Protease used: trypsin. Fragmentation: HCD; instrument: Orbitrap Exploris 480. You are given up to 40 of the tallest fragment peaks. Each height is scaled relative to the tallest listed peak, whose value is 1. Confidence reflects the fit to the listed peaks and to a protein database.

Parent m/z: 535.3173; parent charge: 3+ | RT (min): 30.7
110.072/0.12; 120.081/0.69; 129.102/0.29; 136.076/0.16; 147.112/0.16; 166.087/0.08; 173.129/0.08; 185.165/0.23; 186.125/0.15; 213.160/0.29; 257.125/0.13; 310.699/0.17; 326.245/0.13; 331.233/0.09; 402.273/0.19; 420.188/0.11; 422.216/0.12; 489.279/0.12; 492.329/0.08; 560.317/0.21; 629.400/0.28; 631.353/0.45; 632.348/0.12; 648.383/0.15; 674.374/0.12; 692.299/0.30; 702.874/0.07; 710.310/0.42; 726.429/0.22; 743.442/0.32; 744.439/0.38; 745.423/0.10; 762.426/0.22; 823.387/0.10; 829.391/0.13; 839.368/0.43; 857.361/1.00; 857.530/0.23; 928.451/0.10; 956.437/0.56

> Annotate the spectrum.
y1 +K (147.112) | y3 +AL (331.233) | y4 +A (402.273) | y7 +GGI (629.400) | y8 +N (743.442) | b4 (422.216) | b6 +LI (648.383) | b7 +N (762.426) | y1-18 (129.102) | b6-17 (631.353) | Imm-H (110.072)

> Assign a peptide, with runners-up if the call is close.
{"GIHNLINVNGGIAALK": 0.99}
Probably mixed in: IVILAAGIGSR, 2+, precursor 535.34. Ions: b2 (213.160) | b3 (326.245) | y5 (489.279) | y6 (560.317) | y8 (744.439)